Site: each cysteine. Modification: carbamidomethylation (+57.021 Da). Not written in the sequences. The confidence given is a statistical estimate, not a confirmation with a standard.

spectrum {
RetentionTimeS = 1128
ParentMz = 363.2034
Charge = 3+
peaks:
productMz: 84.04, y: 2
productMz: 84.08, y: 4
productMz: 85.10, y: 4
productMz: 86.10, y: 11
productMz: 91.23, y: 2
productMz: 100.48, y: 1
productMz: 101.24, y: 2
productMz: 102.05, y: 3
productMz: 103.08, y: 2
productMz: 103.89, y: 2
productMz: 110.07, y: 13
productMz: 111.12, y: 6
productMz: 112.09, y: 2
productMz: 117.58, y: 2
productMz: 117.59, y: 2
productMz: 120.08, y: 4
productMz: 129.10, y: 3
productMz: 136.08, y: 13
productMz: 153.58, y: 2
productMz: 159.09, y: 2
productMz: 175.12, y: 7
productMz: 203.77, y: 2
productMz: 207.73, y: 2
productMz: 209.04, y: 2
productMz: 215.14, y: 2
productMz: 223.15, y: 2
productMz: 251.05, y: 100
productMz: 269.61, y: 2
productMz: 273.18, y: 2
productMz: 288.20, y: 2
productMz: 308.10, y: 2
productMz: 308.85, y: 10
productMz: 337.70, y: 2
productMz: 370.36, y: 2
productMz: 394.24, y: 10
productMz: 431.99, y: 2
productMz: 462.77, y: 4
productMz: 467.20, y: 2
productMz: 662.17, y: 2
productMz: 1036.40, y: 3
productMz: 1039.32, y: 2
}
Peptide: YHLETIRR
Chance of being right: 98%
Chemical formula: C48H78N16O13 | Calculated monoisotopic mass: 1086.5934 Da | Matched intensity: 32% | Bonds covered: 5 of 7 | Organism: Nitrospira moscoviensis
Peak annotations: 84.04 Imm-E-18, 86.10 Imm-L/I, 102.05 Imm-E, 110.07 Imm-H, 112.09 Imm-R-17, 136.08 Imm-Y, 175.12 y1, 273.18 y4^2+, 308.85 y7^3+, 337.70 y5^2+, 394.24 y6^2+, 462.77 y7^2+

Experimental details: The sample was obtained from Nitrospira moscoviensis. Recorded for this sample: run type: fraction series; strain: M-1; genome: NZ_CP011801.1; material: cells; medium: NOB mineral salts medium with nitrite; setting: membrane bioreactor, steady state; extract: soluble protein fraction, high pH reversed-phase fractionated; fraction: high pH fraction 8. Protein cleavage by trypsin. Instrument: Q Exactive.